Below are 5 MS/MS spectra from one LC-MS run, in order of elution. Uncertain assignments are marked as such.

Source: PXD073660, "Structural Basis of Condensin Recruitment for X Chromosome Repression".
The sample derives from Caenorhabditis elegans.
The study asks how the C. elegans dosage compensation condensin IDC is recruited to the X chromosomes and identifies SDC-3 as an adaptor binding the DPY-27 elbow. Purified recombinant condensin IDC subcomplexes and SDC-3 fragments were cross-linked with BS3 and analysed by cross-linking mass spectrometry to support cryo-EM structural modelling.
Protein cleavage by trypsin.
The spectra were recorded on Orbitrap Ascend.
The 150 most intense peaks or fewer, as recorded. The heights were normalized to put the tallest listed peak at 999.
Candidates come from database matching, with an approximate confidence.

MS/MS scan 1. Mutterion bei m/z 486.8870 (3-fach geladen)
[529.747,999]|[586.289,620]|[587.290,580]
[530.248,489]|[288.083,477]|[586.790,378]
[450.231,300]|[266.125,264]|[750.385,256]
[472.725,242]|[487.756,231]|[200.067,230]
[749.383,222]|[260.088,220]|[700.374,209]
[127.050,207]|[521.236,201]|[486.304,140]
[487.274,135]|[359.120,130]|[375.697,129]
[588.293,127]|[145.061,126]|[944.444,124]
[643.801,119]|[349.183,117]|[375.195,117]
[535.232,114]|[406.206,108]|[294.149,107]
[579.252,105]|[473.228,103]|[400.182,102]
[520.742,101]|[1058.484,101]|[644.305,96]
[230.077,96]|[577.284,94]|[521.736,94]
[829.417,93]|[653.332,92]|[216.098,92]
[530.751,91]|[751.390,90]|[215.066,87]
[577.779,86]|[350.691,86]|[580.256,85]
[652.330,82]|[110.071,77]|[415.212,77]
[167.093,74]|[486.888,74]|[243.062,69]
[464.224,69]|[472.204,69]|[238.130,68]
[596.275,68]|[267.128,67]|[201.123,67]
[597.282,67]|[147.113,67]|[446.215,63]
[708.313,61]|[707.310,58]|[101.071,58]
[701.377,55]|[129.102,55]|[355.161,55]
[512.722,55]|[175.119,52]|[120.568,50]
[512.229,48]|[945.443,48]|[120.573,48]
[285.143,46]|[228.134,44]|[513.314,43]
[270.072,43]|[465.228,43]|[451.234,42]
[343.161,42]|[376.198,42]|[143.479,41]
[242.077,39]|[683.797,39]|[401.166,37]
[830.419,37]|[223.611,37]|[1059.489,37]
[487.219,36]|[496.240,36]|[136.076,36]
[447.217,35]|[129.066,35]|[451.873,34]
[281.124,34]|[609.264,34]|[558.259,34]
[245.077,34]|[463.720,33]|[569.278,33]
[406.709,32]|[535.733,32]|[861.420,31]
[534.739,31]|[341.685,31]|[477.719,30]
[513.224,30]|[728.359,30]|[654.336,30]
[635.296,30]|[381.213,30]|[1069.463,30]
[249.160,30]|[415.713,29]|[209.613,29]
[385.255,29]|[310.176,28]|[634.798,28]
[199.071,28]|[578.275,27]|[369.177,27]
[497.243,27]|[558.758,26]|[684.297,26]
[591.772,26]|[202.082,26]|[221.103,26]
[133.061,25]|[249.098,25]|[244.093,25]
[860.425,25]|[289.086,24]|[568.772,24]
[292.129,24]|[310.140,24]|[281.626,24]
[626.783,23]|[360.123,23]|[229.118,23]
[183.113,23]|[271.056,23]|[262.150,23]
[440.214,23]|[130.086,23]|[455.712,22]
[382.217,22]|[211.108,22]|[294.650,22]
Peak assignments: y(1) at 175.12 | y(2) at 262.15 | y(3) at 349.18 | y(4) at 450.23 | y(5)^2 at 294.15 | y(6) at 700.37 | y(6)^2 at 350.69 | y(7) at 829.42 | y(7)^2 at 415.21 | y(8) at 944.44 | y(8)^2 at 472.73 | y(9) at 1058.48 | y(9)^2 at 529.75 | y(10)^2 at 586.29 | y(11)^2 at 643.80 | b(2) at 288.08 | b(3) at 401.17 | y(5)-H2O at 569.28 | y(5)-H2O^2 at 285.14 | y(6)-H2O^2 at 341.69 | y(7)-H2O^2 at 406.21 | y(8)-H2O^2 at 463.72 | y(9)-H2O^2 at 520.74 | y(9)-NH3^2 at 521.24 | y(10)-H2O^2 at 577.28 | y(11)-H2O^2 at 634.80 | b(2)-H2O at 270.07 | a(1) at 145.06 | a(2) at 260.09 | p^3 at 486.89 | int(DI-CO) at 201.12 | int(ND-CO) at 202.08 | int(IN) at 228.13 | int(DI) at 229.12 | int(ND) at 230.08 | int(DE) at 245.08 | int(DIN) at 343.16 | int(NDE) at 359.12 | int(INDE) at 472.20 | imm H at 110.07 | b(2) M+1 at 289.09 | y(5)^2 M+1 at 294.65 | int(NDE) M+1 at 360.12 | y(7)-H2O^2 M+1 at 406.71 | y(7)^2 M+1 at 415.71 | y(4) M+1 at 451.23 | y(8)^2 M+1 at 473.23 | p^3 M+1 at 487.22 | y(9)-NH3^2 M+1 at 521.74 | y(9)^2 M+1 at 530.25 | y(9)^2 M+2 at 530.75 | y(10)^2 M+1 at 586.79 | y(11)-H2O^2 M+1 at 635.30 | y(11)^2 M+1 at 644.31 | y(6) M+1 at 701.38 | y(7) M+1 at 830.42 | y(8) M+1 at 945.44 | y(9) M+1 at 1059.49
Candidates, best first:
- D[Carbamidomethyl]DINDEIHTSSR 45%
- [Carbamidomethyl]-DDINDEIHTSSR 35%
- DD[Carbamidomethyl]INDEIHTSSR 5%

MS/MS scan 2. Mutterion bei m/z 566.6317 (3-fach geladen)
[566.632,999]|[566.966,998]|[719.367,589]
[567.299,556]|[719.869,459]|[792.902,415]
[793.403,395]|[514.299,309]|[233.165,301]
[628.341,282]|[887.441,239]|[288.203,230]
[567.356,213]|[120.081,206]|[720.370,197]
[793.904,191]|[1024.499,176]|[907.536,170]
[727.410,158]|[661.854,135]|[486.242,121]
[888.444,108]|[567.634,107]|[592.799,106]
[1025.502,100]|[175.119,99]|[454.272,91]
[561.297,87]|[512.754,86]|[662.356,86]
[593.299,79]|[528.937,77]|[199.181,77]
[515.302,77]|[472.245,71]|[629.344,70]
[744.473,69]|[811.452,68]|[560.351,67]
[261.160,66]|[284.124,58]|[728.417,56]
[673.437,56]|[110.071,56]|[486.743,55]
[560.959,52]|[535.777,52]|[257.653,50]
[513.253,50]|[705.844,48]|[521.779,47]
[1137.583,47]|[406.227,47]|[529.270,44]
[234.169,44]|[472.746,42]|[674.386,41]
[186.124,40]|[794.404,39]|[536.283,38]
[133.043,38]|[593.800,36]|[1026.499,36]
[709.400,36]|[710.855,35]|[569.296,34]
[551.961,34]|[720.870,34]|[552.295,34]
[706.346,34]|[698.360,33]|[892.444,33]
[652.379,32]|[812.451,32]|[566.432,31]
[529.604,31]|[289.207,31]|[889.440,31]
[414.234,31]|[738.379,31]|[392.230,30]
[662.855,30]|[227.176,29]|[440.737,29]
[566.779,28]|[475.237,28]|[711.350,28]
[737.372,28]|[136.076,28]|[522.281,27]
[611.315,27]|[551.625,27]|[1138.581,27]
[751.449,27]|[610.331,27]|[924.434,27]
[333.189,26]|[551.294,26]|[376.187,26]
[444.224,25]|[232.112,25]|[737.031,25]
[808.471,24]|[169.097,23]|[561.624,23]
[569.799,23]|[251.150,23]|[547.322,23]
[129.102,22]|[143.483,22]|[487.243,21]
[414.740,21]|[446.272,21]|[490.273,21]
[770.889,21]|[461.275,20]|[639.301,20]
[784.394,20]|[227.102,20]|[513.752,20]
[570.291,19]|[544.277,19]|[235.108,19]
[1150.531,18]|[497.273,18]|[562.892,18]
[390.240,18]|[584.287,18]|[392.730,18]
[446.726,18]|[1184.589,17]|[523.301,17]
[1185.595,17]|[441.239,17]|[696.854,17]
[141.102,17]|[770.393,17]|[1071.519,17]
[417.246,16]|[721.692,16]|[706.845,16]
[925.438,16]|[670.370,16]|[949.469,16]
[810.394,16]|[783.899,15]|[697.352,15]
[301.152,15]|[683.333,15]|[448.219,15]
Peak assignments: y(1) at 175.12 | y(2) at 288.20 | y(3) at 417.25 | y(4) at 514.30 | y(4)^2 at 257.65 | y(5) at 628.34 | y(6) at 727.41 | y(7) at 887.44 | y(7)^2 at 444.22 | y(8) at 1024.50 | y(8)^2 at 512.75 | y(9) at 1137.58 | y(9)^2 at 569.30 | y(10)^2 at 661.85 | y(11)^2 at 719.37 | y(12)^2 at 792.90 | y(12)^3 at 528.94 | b(2) at 261.16 | b(3) at 376.19 | b(5) at 674.39 | b(6) at 811.45 | b(6)^2 at 406.23 | b(7)^2 at 486.24 | b(8)^2 at 535.78 | b(9) at 1184.59 | b(9)^2 at 592.80 | b(11)^2 at 705.84 | y(4)-NH3 at 497.27 | y(5)-H2O at 610.33 | y(5)-NH3 at 611.32 | y(6)-H2O at 709.40 | y(11)-NH3^2 at 710.86 | y(12)-H2O^2 at 783.90 | y(12)-NH3^2 at 784.39 | b(4)-NH3 at 544.28 | b(9)-NH3^2 at 584.29 | a(2) at 233.17 | p-NH3^3 at 560.96 | p^3 at 566.63 | int(PE) at 227.10 | int(IH) at 251.15 | int(DK[Carbamidomethyl]) at 301.15 | int(DK[Carbamidomethyl]I) at 414.23 | int(FDK[Carbamidomethyl]) at 448.22 | int(DK[Carbamidomethyl]IH) at 551.29 | imm H at 110.07 | imm F at 120.08 | imm C(cam) at 133.04 | a(2) M+1 at 234.17 | y(2) M+1 at 289.21 | b(7)^2 M+1 at 486.74 | b(7)^2 M+2 at 487.24 | y(8)^2 M+1 at 513.25 | y(8)^2 M+2 at 513.75 | y(4) M+1 at 515.30 | y(12)^3 M+1 at 529.27 | y(12)^3 M+2 at 529.60 | b(8)^2 M+1 at 536.28 | p-NH3^3 M+1 at 561.30 | p^3 M+1 at 566.97 | p^3 M+2 at 567.30 | p^3 M+3 at 567.63 | y(9)^2 M+1 at 569.80 | b(9)^2 M+1 at 593.30 | b(9)^2 M+2 at 593.80 | y(5) M+1 at 629.34 | y(10)^2 M+1 at 662.36 | y(10)^2 M+2 at 662.86 | b(11)^2 M+1 at 706.35 | b(11)^2 M+2 at 706.85 | y(11)-NH3^2 M+1 at 711.35 | y(11)^2 M+1 at 719.87 | y(11)^2 M+2 at 720.37 | y(11)^2 M+3 at 720.87 | y(6) M+1 at 728.42 | y(12)^2 M+1 at 793.40 | y(12)^2 M+2 at 793.90 | y(12)^2 M+3 at 794.40 | b(6) M+1 at 812.45 | y(7) M+1 at 888.44 | y(7) M+2 at 889.44 | y(8) M+1 at 1025.50 | y(8) M+2 at 1026.50 | y(9) M+1 at 1138.58 | b(9) M+1 at 1185.60
Candidates, best first:
- LFDK[Carbamidomethyl]IHC[Carbamidomethyl]VNPEIR 90%

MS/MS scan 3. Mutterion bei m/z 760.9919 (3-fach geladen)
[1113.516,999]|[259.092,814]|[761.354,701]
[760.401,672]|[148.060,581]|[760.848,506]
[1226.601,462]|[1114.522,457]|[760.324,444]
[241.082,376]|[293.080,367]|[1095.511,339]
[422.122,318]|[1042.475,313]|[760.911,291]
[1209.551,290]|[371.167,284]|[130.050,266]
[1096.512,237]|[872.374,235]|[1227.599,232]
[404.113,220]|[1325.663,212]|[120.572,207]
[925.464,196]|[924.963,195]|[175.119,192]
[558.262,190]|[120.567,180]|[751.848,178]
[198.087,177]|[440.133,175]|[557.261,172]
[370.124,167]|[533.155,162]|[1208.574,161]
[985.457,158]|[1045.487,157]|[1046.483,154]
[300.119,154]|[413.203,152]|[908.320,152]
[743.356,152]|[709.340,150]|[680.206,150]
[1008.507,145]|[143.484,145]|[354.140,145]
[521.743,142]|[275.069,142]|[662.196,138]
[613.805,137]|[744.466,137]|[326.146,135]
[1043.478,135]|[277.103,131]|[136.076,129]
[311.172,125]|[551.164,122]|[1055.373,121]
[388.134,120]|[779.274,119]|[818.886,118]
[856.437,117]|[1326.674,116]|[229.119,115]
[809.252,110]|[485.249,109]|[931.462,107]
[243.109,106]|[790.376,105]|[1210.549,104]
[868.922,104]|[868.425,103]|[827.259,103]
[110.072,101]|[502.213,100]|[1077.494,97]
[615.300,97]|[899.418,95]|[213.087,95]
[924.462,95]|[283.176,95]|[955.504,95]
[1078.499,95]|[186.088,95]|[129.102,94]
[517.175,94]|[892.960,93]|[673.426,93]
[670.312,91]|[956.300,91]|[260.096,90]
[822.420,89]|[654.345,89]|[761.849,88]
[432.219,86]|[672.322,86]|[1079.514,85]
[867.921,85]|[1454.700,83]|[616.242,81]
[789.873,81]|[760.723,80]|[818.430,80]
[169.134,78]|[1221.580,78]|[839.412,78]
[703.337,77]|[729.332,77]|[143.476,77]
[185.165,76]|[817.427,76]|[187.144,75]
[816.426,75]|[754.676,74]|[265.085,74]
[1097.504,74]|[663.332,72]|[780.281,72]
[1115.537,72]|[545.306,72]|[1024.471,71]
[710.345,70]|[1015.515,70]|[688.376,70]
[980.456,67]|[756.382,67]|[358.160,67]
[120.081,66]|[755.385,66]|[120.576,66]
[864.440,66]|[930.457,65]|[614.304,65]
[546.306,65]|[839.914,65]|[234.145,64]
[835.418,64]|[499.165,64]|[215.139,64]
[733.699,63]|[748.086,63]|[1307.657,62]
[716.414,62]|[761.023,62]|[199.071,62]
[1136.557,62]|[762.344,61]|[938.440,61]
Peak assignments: y(1) at 148.06 | y(2) at 277.10 | y(3) at 440.13 | y(6) at 827.26 | y(7) at 956.30 | y(8) at 1055.37 | b(3) at 186.09 | b(4) at 243.11 | b(5) at 371.17 | b(8) at 670.31 | b(10) at 872.37 | b(11) at 985.46 | b(12) at 1042.48 | b(13) at 1113.52 | b(14) at 1226.60 | b(15) at 1325.66 | b(16) at 1454.70 | y(1)-H2O at 130.05 | y(2)-H2O at 259.09 | y(3)-H2O at 422.12 | y(4)-H2O at 551.16 | y(5)-H2O at 680.21 | y(6)-H2O at 809.25 | b(5)-NH3 at 354.14 | b(12)-H2O at 1024.47 | b(13)-H2O at 1095.51 | b(15)-H2O at 1307.66 | int(DL) at 229.12 | int(EM[Dioxidation]-CO) at 265.09 | int(EM[Dioxidation]-H2O) at 275.07 | int(EM[Dioxidation]) at 293.08 | int(VEE) at 358.16 | int(EEE-H2O) at 370.12 | int(EEE) at 388.13 | int(PTTSD) at 502.21 | int(EEEE) at 517.18 | int(PTTSDL) at 615.30 | y(2)-H2O M+1 at 260.10 | b(12) M+1 at 1043.48 | b(13)-H2O M+1 at 1096.51 | b(13) M+1 at 1114.52 | b(14) M+1 at 1227.60 | b(15) M+1 at 1326.67
Candidates, best first:
- GAGGQPTTSDLGAIVEEEEM[Dioxidation]EE 90%

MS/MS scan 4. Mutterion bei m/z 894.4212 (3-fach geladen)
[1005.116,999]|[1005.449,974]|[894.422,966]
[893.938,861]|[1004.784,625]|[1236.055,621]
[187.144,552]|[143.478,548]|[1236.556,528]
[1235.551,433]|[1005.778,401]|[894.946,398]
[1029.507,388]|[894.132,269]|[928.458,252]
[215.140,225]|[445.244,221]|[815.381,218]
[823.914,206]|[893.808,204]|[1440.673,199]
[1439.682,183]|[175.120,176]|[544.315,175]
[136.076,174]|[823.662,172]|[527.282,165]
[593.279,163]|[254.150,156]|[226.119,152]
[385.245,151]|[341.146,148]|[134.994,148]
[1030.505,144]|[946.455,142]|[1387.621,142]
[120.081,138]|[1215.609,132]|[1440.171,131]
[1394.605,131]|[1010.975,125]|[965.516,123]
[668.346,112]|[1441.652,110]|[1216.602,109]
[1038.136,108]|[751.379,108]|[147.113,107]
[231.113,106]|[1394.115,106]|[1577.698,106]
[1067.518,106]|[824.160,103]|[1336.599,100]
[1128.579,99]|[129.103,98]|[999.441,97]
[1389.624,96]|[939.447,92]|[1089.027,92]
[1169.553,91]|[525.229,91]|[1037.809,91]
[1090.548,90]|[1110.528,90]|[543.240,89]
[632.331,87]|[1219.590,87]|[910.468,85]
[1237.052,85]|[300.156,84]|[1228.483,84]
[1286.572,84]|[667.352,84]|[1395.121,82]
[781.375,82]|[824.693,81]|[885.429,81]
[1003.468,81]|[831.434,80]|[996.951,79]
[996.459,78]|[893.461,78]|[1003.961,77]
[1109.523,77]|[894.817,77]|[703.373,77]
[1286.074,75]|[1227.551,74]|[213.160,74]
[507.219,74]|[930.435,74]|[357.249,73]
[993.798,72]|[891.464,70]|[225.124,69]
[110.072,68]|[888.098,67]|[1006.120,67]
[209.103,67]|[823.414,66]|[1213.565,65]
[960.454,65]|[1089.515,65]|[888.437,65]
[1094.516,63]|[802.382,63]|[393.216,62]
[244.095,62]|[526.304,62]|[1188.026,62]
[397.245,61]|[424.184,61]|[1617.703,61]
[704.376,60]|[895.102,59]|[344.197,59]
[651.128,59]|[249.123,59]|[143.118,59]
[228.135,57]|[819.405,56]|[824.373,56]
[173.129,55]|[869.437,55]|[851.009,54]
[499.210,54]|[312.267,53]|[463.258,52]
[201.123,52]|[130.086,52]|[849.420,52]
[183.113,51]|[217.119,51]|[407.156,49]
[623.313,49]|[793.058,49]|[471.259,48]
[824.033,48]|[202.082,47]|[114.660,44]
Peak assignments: y(1) at 147.11 | y(6) at 815.38 | y(7) at 928.46 | y(8) at 1029.51 | y(9) at 1128.58 | y(10) at 1215.61 | b(2) at 201.12 | b(4) at 385.25 | b(11) at 1090.55 | b(12) at 1219.59 | y(1)-H2O at 129.10 | y(1)-NH3 at 130.09 | b(2)-H2O at 183.11 | b(3)-H2O at 254.15 | b(10)-NH3 at 910.47 | a(2) at 173.13 | a(4) at 357.25 | p^3 at 894.42 | imm F at 120.08 | imm Y at 136.08 | y(8) M+1 at 1030.51
Candidates, best first:
- LSALINSGGNYESC[Carbamidomethyl]SVTIMFQM[Dioxidation]VK 20%
- LSALINSGGNYESC[Carbamidomethyl]SVTIM[Dioxidation]FQMVK 15%
- another sequence or form 65%

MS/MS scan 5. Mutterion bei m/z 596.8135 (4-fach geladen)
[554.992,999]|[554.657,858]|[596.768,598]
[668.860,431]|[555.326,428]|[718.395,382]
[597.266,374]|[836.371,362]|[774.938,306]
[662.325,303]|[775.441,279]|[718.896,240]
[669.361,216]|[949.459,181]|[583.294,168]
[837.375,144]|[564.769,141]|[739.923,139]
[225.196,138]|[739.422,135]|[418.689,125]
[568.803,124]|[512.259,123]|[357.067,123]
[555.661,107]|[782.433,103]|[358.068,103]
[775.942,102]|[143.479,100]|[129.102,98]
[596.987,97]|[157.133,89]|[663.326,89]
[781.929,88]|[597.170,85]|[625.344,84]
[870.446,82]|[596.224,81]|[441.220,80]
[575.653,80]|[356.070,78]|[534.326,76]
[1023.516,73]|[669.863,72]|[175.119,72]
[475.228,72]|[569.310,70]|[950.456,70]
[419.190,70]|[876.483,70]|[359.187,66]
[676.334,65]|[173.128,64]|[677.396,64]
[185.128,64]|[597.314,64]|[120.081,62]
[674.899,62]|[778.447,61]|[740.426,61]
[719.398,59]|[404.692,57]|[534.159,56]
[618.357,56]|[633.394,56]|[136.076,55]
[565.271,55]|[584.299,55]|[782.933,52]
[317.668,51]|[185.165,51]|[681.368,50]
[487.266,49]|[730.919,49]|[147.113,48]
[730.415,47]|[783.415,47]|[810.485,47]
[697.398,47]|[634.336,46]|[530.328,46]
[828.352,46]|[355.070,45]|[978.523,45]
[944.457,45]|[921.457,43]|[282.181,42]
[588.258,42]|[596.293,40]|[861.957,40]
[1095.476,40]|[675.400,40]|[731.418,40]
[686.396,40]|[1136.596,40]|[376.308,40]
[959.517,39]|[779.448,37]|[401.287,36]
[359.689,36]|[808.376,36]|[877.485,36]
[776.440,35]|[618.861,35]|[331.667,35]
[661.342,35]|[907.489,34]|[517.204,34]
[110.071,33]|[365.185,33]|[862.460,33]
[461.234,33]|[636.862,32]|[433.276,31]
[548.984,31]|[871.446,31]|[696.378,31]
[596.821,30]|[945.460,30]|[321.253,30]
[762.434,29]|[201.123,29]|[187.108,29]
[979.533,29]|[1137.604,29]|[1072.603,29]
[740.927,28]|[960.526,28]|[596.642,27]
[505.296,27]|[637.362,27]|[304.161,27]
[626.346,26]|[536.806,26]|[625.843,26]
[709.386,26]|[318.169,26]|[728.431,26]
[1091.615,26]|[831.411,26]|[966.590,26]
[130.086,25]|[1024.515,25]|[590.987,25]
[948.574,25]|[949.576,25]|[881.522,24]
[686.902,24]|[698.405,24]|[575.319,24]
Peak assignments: no ion series assigned
Candidates, best first: no confident match